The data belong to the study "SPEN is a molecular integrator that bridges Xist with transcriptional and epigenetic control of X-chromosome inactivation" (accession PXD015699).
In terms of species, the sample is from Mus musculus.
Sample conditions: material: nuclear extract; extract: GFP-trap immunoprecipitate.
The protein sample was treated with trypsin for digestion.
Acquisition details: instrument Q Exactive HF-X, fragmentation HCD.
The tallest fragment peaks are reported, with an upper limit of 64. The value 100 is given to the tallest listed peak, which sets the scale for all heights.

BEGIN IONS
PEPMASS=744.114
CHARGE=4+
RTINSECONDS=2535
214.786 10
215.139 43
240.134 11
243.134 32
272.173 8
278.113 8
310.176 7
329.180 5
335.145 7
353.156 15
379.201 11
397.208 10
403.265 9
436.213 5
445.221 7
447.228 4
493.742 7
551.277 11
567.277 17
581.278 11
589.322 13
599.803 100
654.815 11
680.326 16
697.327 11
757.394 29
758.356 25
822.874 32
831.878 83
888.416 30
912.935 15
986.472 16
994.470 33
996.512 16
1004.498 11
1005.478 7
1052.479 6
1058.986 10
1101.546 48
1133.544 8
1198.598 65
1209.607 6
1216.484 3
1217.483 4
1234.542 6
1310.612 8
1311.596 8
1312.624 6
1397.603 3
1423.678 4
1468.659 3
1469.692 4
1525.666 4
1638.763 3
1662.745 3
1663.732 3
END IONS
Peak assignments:
| m/z | ion |
|---|---|
| 215.14 | int. EI-CO |
| 243.13 | int. EI |
| 310.18 | y2 |
| 335.15 | b4-H2O |
| 353.16 | b4 |
| 379.20 | y3-H2O |
| 397.21 | y3 |
| 493.74 | b10++ |
| 551.28 | y9++ |
| 567.28 | b11++ |
| 599.80 | y10++ |
| 680.33 | b13++ |
| 697.33 | y5 |
| 758.36 | b15-H2O++ |
| 822.87 | b16-H2O++ |
| 831.88 | b16++ |
| 888.42 | b17++ |
| 986.47 | b10 |
| 994.47 | y17++ |
| 1004.50 | y8 |
| 1005.48 | b20-NH3++ |
| 1101.55 | y9 |
| 1133.54 | b11 |
| 1198.60 | y10 |
| 1662.75 | b16 |
Proposed peptide: HGGTPARPPDFPESSEIPPGHIYHSYK
Posterior probability: 0.90
PTMs: none | Molecular formula: C135H193N37O40 | Theoretical neutral mass: 2972.4206 Da | Intensity explained: 73% | Bond coverage: 11 of 26 | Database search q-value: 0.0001 | From protein: Chromatin remodeling regulator CECR2 (Cecr2, E9Q2Z1) | Residues: 727-753 | Residues whose order the peaks leave open: H1-T4, P5-D10, P12-E13, S14-E16, G20-I22, Y23-H24, Y26-K27